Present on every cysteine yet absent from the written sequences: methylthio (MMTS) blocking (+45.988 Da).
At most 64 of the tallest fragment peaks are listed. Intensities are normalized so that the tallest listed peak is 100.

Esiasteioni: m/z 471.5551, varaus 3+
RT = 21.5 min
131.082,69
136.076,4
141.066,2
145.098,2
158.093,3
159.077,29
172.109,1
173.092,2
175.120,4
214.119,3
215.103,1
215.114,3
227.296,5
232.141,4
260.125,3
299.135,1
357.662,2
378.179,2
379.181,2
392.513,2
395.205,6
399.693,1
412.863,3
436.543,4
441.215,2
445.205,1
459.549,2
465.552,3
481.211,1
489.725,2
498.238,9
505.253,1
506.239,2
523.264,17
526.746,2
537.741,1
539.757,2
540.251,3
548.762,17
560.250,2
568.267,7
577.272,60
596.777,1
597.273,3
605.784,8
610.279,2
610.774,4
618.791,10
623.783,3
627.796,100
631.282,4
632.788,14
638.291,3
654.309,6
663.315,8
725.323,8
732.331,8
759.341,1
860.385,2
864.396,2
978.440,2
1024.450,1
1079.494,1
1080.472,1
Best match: SATGTNRSDQYGR
How sure: confident
PTMs: none; Calculated mass: 1411.6440 Da; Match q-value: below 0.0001; Protein match: Protease 1 (P15636); Precursor neutral mass: 1411.643 Da; Termini: one end was not made by the enzyme; Residues the ladder does not order: none
Fragment annotation:
175.12	y1
232.14	y2
395.21	y3
523.26	y4
638.29	y5
725.32	y6
441.22	y7++
498.24	y8++
548.76	y9++
577.27	y10++
627.80	y11++
663.32	y12++
159.08	b2
260.13	b3
158.09	y1-NH3
215.11	y2-NH3
378.18	y3-NH3
505.25	y4-H2O
506.24	y4-NH3
864.40	y7-NH3
978.44	y8-NH3
489.73	y8-NH3++
1079.49	y9-NH3
539.76	y9-H2O++
540.25	y9-NH3++
568.27	y10-H2O++
618.79	y11-H2O++
654.31	y12-H2O++
141.07	b2-H2O
299.14	b4-H2O
379.18	b8-H2O++
610.77	b12-H2O++
131.08	a2
465.55	precursor-H2O+++
145.10	internal AT-CO
173.09	internal AT
136.08	imm Y

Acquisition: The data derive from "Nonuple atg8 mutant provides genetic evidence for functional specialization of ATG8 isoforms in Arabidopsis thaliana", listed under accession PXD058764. Species of origin: Arabidopsis thaliana. Seedlings in ½ MS or nitrogen-free ½ MS overnight, 50 µM biotin 1 h; streptavidin pull-down, on-bead trypsin digestion; nanoLC C18 120 min gradient, Orbitrap Exploris 480 DDA with FAIMS (CV −45/−60/−75 V). Experimental condition: strain: Col-0; material: seedlings, 7-day-old; extract: streptavidin pull-down of biotinylated proteins, on-bead trypsin digest. Proteins were digested with trypsin. The mass spectrometer used was Orbitrap Exploris 480, with HCD as the fragmentation method.